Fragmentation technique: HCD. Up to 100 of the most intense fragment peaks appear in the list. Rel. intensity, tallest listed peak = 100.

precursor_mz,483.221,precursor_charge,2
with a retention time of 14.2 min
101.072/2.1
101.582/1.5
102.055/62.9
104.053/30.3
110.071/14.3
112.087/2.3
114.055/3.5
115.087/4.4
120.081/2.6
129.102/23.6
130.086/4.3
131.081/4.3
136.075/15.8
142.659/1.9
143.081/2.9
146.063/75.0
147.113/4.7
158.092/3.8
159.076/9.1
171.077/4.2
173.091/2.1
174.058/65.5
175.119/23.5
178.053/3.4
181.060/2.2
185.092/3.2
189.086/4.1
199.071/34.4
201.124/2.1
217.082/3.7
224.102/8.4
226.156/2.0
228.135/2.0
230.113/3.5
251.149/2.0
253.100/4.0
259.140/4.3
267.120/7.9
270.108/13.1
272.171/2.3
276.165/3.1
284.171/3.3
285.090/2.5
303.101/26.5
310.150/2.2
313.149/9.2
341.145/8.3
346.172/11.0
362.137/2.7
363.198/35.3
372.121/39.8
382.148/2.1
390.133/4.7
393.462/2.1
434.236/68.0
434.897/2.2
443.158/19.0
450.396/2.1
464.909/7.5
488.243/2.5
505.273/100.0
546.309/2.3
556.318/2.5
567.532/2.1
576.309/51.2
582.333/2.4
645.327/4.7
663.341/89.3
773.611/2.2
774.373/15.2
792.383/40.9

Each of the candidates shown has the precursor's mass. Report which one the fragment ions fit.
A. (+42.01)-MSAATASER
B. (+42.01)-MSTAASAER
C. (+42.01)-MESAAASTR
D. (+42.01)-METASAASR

(+42.01)-MESAAASTR, labeled C. Series b and y, matched ions: 3 for A, 4 for B, 11 for C and 5 for D.

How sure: confident
Labelled peaks:
| m/z | ion |
|---|---|
| 102.055 | immonium E |
| 104.053 | immonium M |
| 112.087 | immonium R-17 |
| 115.087 | internal AA-28 |
| 131.081 | internal SA-28 |
| 143.081 | internal AA |
| 146.063 | a1 |
| 158.092 | y1-17 |
| 159.076 | internal SA |
| 171.077 | internal ST-18 |
| 174.058 | b1 |
| 175.119 | y1 |
| 189.086 | internal ST |
| 199.071 | internal ES-18 |
| 217.082 | internal ES |
| 230.113 | internal SAA |
| 259.140 | y2-17 |
| 276.165 | y2 |
| 285.090 | b2-18 |
| 303.101 | b2 |
| 346.172 | y3-17 |
| 362.137 | a3 |
| 363.198 | y3 |
| 372.121 | b3-18 |
| 390.133 | b3 |
| 434.236 | y4 |
| 443.158 | b4-18 |
| 488.243 | y5-17 |
| 505.273 | y5 |
| 576.309 | y6 |
| 645.327 | y7-18 |
| 663.341 | y7 |
| 774.373 | y8-18 |
| 792.383 | y8 |